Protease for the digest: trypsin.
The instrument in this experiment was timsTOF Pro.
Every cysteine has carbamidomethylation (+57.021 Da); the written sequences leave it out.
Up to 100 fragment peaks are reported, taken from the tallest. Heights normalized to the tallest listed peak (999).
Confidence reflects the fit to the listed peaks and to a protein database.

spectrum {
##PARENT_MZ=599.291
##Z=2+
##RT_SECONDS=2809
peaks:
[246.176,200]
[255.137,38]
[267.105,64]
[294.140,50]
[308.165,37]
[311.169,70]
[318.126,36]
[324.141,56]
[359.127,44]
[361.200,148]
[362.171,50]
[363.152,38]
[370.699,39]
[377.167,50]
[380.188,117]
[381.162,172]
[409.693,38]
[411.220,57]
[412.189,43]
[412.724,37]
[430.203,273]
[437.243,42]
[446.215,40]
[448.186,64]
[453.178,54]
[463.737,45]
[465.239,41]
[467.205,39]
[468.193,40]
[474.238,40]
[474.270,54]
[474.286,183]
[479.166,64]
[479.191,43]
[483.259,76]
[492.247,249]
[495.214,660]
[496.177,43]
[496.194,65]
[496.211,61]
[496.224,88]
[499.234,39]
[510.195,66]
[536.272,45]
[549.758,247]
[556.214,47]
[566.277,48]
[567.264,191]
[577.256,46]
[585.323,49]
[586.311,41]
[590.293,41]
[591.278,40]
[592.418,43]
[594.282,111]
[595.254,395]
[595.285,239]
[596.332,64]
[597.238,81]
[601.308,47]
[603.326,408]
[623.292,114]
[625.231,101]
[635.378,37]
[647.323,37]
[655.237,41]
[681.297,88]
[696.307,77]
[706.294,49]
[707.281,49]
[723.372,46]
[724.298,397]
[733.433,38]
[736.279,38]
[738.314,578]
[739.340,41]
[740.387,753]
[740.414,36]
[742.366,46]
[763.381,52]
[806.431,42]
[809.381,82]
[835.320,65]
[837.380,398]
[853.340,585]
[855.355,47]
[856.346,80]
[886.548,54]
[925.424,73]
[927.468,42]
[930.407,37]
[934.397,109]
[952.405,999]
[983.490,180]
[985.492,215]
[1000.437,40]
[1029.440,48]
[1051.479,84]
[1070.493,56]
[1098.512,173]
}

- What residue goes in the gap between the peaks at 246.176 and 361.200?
  The residue mass of aspartate (D) is 115.027, which matches the gap of 115.024.

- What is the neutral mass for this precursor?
  With 1.00728 as the proton mass, (m/z − 1.00728) × 2 = 1196.567 Da.

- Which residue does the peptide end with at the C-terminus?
  Lysine [K].

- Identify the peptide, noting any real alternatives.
  VDGWHEIDVK
Confidence: near certain, 99%
Not ruled out: none close

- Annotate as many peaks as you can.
  - b_8, 952.41
- y_6, 740.39
- int HEID, 495.21
- y_5, 603.33
- b_7, 837.38
- b_6, 724.30
- b_5, 595.25
- y_8(2+), 492.25
- y_9(2+), 549.76
- y_2, 246.18
- a_5, 567.26
- y_4, 474.29
- y_8, 983.49
- y_9, 1098.51
- int GWH, 381.16
- y_3, 361.20
- int HEI, 380.19
- b_8-H2O, 934.40
- b_9, 1051.48
- a_7, 809.38
- a_6, 696.31
- int HE, 267.11
- int WH, 324.14
- y_5-H2O, 585.32
- b_6-H2O, 706.29
- y_7(2+), 463.74
- y_5-NH3, 586.31
- prec-H2O(2+), 590.29
- y_6(2+), 370.70

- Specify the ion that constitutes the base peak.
  The ion b_8 accounts for m/z 952.405: the first 8 residues (VDGWHEID), charge 1+.

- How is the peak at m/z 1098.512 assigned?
  m/z 1098.512: y_9, the last 9 residues (DGWHEIDVK), charge 1+.

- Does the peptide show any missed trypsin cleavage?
  No.